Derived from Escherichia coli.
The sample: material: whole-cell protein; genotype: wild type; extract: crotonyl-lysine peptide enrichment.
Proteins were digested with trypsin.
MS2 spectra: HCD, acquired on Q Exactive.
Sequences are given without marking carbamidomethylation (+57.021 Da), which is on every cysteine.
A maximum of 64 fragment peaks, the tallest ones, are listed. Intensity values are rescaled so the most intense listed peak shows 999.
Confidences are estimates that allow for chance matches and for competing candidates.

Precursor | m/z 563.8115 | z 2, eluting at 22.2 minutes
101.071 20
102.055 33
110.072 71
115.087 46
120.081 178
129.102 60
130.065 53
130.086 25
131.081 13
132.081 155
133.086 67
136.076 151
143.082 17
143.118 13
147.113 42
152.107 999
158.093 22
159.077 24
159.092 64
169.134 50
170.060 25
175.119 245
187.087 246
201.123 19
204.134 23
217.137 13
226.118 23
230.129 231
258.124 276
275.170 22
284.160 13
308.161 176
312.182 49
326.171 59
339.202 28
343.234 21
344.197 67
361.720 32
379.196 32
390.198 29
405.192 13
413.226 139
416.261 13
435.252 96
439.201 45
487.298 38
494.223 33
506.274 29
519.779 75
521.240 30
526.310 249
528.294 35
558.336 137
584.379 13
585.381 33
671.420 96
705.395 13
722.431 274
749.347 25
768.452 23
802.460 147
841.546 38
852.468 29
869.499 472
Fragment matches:
- y1, 175.119
- y2, 312.182
- y3, 413.226
- y4, 526.310
- y5, 722.431
- y5^2, 361.720
- y6, 869.499
- y6^2, 435.252
- y7^2, 528.294
- b2, 258.124
- b3, 405.192
- y1-NH3, 158.093
- y6-NH3, 852.468
- y7-NH3^2, 519.779
- a2, 230.129
- internal-FK[Crotonyl], 344.197
- immonium H, 110.072
- immonium F, 120.081
- immonium W, 159.092
Proposed peptide: AWFK[Crotonyl]LTHR
Confidence in the match: 0.99
Formula: C55H79N15O11; Calculated mass: 1125.6083 Da; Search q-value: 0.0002; Residues whose order the peaks leave open: none